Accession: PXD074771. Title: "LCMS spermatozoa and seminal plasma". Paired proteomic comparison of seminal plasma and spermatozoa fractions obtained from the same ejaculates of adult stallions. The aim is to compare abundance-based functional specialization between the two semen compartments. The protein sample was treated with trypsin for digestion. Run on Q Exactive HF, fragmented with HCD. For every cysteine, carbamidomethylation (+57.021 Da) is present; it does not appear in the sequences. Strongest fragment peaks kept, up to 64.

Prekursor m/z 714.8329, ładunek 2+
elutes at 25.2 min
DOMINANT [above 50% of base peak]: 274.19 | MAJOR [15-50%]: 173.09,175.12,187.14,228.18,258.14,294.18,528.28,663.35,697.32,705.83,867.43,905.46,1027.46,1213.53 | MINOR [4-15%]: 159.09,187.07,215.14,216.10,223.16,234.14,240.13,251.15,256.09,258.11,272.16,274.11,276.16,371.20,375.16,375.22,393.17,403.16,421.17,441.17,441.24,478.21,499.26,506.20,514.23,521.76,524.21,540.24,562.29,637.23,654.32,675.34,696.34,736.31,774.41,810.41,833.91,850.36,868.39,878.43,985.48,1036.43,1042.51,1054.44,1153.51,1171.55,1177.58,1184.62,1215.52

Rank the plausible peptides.
EQEHMVNWVEK
Confidence: 99%

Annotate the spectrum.
mz,ion
159.09,immonium W
258.11,b2+
258.14,y2-H2O+
276.16,y2+
375.22,y3+
499.26,internal VNWV
506.20,b4-H2O+
521.76,y8++
524.21,b4+
637.23,b5-H2O+
675.34,y5+
705.83,precursor-H2O++
736.31,b6-H2O+
774.41,y6+
850.36,b7-H2O+
905.46,y7+
1036.43,b8-H2O+
1042.51,y8+
1054.44,b8+
1153.51,b9+
1171.55,y9+

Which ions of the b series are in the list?
b2, b4, b8 and b9.

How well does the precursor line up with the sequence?
Calculated m/z: 714.8325; error: +0.6 ppm.

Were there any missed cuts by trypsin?
No site was missed.

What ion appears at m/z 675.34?
m/z 675.34 is y5+: the last 5 residues (NWVEK), charge 1+.